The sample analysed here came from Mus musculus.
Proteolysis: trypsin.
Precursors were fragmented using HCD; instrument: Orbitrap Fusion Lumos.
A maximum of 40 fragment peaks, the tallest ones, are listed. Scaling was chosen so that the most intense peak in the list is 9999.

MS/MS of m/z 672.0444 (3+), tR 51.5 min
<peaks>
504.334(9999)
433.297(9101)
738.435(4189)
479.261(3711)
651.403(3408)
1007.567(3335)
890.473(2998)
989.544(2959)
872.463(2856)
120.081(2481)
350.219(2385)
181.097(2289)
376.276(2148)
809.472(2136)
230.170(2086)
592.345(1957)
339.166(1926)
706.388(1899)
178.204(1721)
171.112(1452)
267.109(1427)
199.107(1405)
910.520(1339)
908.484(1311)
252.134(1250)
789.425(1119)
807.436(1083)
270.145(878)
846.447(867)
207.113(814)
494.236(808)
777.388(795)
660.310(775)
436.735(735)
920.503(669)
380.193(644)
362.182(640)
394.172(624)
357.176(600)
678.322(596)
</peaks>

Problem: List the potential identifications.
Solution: IVHELNTTVPTASFAGK[TMT6plex] 0.99

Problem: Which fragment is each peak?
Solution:
ion	m/z
y1	376.276
y2	433.297
y3	504.334
y4	651.403
y5	738.435
y6	809.472
y7	910.520
b3	350.219
b4	479.261
b5	592.345
b6	706.388
b7	807.436
b8	908.484
b7-H2O	789.425
b8-H2O	890.473
b9-H2O	989.544
p++	1007.567
int(PT-CO)	171.112
int(PT-H2O)	181.097
int(PT)	199.107
int(PTA-H2O)	252.134
int(HE)	267.109
int(PTA)	270.145
int(ELN-H2O)	339.166
int(ELN)	357.176
int(HEL-H2O)	362.182
int(HEL)	380.193
int(HELN)	494.236
immonium F	120.081
whole tag	230.170

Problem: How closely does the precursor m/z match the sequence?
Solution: The calculated m/z comes out at 672.0439, for an error of +0.8 ppm.

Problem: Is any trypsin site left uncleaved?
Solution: Missed cleavages: none.